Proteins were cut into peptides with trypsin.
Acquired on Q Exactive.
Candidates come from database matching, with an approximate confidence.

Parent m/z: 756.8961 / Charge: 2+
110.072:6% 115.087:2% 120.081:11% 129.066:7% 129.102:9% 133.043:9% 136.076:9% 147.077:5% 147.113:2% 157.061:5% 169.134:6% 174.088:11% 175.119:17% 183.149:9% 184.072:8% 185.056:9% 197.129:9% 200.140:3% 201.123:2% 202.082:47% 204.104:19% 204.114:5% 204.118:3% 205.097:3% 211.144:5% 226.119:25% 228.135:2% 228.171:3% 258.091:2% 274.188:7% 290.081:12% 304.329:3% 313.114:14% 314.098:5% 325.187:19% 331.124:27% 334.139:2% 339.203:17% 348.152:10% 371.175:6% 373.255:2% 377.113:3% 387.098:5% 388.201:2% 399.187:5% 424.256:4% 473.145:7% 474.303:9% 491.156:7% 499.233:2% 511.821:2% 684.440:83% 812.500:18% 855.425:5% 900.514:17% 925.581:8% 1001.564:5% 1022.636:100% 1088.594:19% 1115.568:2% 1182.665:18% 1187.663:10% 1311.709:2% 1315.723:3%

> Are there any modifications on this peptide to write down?
Yes. On the peptide: carbamidomethylation on C4.

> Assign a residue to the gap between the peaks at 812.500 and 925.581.
Peak-to-peak difference 113.081; matches leucine or isoleucine (L/I), residue mass 113.084.

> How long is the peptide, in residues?
Residues: 13.

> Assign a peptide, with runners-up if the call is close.
NSEC[Carbamidomethyl]PLQPITVVR (prob. 99%)

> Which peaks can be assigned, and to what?
133.043 (immonium C(cam)), 174.088 (a2), 175.119 (y1), 183.149 (int. PL-CO), 184.072 (b2-H2O), 185.056 (b2-NH3), 201.123 (int. TV), 202.082 (b2), 211.144 (int. PL), 226.119 (int. QP), 258.091 (int. C[Carbamidomethyl]P), 274.188 (y2), 290.081 (int. EC[Carbamidomethyl]), 313.114 (b3-H2O), 314.098 (b3-NH3), 331.124 (b3), 339.203 (int. PLQ), 371.175 (int. C[Carbamidomethyl]PL), 373.255 (y3), 377.113 (int. SEC[Carbamidomethyl]), 473.145 (b4-H2O), 474.303 (y4), 491.156 (b4), 499.233 (int. C[Carbamidomethyl]PLQ), 511.821 (y9++), 684.440 (y6), 812.500 (y7), 925.581 (y8), 1022.636 (y9), 1182.665 (y10), 1311.709 (y11)
Looks chimeric with: VPQVSTPTLVEVSR, 2+, precursor 756.43. Ions: 197.129 (b2), 325.187 (b3), 424.256 (b4), 900.514 (y8), 1001.564 (y9), 1088.594 (y10), 1187.663 (y11), 1315.723 (y12)